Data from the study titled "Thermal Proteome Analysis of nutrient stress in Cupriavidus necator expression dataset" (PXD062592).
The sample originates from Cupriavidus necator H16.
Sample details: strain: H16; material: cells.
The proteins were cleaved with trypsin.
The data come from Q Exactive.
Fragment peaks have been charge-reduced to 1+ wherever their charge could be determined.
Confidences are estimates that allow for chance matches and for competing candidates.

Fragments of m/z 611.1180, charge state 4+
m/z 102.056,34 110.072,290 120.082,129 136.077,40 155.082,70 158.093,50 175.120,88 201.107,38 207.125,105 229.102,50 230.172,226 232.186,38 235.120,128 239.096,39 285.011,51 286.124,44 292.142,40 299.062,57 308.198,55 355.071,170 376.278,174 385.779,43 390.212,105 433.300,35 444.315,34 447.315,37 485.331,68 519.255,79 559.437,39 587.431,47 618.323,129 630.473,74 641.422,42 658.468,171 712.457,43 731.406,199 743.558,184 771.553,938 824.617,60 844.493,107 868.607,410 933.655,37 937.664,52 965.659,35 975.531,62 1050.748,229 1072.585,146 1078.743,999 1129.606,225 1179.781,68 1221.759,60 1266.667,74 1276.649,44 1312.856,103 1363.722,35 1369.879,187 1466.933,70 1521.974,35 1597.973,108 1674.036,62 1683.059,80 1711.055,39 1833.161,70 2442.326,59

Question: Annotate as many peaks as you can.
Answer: 1078.743 -> b6 | 771.553 -> b3 | 868.607 -> b4 | 110.072 -> imm H | 1050.748 -> a6 | 230.172 -> intact tag | 1129.606 -> y11 | 731.406 -> y7 | 1369.879 -> b9 | 743.558 -> a3 | 658.468 -> b2 | 1072.585 -> y10 | 618.323 -> y6 | 235.120 -> int. PH | 1597.973 -> b11 | 844.493 -> y8 | 390.212 -> y4 | 207.125 -> int. PH-CO | 1312.856 -> b8 | 175.120 -> y1 | 1683.059 -> a12 | 519.255 -> y5 | 630.473 -> a2 | 1266.667 -> y12 | 1466.933 -> b10 | 155.082 -> int. GP | 975.531 -> y9 | 308.198 -> int. LPP | 937.664 -> a5 | 229.102 -> int. PM | 158.093 -> y1-NH3 | 587.431 -> b1 | 286.124 -> int. GPM | 292.142 -> int. PHG | 559.437 -> a1 | 1711.055 -> b12 | 201.107 -> int. PM-CO | 1363.722 -> y13 | 965.659 -> b5 | 102.056 -> imm E

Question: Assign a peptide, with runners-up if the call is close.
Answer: [+229.1629]-K[+229.1629]ALPPLPHGPMILVETGGR, confident, 99%

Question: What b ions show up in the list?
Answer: b1, b2, b3, b4, b5, b6, b8, b9, b10, b11 and b12.